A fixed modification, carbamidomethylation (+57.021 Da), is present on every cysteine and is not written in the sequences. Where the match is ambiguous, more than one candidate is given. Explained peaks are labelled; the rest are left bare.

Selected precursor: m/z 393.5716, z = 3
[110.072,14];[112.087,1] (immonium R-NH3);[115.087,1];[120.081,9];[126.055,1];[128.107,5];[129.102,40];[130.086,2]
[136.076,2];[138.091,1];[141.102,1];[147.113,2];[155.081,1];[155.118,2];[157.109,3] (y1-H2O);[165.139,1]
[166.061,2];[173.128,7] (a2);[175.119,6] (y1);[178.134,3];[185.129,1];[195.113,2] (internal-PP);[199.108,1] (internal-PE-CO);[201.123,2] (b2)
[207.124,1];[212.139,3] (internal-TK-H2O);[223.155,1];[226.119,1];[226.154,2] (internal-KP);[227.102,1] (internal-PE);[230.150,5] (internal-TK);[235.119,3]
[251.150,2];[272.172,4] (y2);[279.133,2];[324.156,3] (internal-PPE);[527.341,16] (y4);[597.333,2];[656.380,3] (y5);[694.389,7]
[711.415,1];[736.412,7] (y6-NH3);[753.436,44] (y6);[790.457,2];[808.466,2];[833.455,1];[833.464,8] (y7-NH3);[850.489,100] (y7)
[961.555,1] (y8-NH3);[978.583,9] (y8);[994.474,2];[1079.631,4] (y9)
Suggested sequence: VTKPPEVRPR, 99%
Modified residues: none | Formula: C52H91N17O14 | Theoretical neutral mass: 1177.6931 Da | Matched intensity: 67% | Bonds covered: 8 of 9 | Order not shown by the fragments: V7-R8

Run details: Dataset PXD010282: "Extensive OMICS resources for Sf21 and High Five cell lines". Species listed for the study: Spodoptera frugiperda and Trichoplusia ni. The sample: strain: Sf21; material: cells; extract: tryptic peptides, high pH reversed-phase prefractionated; method: MaxQuant Andromeda peak list, HCD FTMS. Enzyme: trypsin. Charge deconvolution was applied to those fragments whose charge was readable.